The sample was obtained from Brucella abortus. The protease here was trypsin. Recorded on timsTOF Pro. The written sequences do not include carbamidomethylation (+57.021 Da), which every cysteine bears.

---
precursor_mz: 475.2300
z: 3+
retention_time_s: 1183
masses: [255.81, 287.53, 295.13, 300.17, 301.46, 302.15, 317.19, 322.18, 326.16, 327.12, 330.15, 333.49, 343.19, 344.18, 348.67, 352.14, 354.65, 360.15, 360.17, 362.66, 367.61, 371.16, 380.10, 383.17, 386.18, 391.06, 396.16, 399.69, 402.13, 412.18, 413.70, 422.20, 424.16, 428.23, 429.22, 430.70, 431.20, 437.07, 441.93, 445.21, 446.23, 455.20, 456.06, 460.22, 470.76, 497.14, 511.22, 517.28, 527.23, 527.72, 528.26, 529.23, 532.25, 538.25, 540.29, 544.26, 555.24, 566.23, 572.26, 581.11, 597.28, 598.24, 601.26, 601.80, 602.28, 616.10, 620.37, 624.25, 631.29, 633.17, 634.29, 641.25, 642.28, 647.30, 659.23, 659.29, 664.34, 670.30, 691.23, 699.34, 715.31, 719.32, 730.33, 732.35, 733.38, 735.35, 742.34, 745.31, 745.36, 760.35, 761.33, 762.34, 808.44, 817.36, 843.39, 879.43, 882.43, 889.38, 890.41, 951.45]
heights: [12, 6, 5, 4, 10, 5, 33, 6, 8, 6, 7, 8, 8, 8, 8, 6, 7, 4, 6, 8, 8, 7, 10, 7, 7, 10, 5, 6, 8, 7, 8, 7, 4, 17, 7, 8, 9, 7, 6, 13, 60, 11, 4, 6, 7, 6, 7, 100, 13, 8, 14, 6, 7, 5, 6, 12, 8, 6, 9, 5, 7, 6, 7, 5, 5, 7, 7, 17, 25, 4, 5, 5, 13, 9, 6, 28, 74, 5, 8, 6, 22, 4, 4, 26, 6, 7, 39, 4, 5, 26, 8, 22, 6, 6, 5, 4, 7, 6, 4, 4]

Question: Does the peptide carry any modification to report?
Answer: The answer is no.

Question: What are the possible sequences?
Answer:
1. WRDNSTFAEAAR 99%

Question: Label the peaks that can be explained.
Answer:
| m/z | ion |
|---|---|
| 300.17 | y3-17 |
| 317.19 | y3 |
| 326.16 | b2-17 |
| 330.15 | b5^2 |
| 343.19 | b2 |
| 386.18 | int RDN |
| 428.23 | y4-18 |
| 446.23 | y4 |
| 517.28 | y5 |
| 532.25 | y10-18^2 |
| 572.26 | b4 |
| 631.29 | a5 |
| 647.30 | y6-17 |
| 659.29 | b5 |
| 664.34 | y6 |
| 732.35 | a6 |
| 742.34 | b6-18 |
| 760.35 | b6 |
| 889.38 | b7-18 |

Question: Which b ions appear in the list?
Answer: b2, b4, b5 and b6.